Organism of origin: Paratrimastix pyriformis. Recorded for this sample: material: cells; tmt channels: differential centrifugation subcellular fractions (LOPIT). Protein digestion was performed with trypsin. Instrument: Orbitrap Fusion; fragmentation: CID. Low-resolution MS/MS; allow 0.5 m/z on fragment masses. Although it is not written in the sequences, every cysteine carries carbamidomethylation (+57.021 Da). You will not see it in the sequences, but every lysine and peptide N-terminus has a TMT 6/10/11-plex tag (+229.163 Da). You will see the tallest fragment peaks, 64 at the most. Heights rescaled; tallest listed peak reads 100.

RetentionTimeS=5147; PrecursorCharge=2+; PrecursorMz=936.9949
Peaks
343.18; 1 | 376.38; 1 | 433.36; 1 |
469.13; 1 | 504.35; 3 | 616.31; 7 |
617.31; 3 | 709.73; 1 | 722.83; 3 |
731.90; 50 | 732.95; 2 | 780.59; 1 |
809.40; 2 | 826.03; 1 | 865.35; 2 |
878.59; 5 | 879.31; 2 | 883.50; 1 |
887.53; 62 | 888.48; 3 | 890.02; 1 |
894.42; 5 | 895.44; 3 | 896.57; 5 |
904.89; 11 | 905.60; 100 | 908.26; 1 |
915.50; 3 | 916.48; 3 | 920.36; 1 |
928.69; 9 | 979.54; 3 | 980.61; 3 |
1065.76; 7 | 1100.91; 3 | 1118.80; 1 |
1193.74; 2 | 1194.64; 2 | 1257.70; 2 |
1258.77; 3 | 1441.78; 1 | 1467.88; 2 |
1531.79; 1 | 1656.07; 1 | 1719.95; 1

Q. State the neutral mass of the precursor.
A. (m/z − 1.00728) × 2 = 1871.975 Da.

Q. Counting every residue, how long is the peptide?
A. Residue count: 13.

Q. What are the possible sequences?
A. LTGDYDTM(ox)QVAGK - confident, 99%

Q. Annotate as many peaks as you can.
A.
- 376.38: y1
- 433.36: y2
- 504.35: y3
- 616.31: b4
- 617.31: b4 isotope
- 878.59: y6
- 894.42: b6
- 895.44: b6 isotope
- 979.54: y7
- 1257.70: y9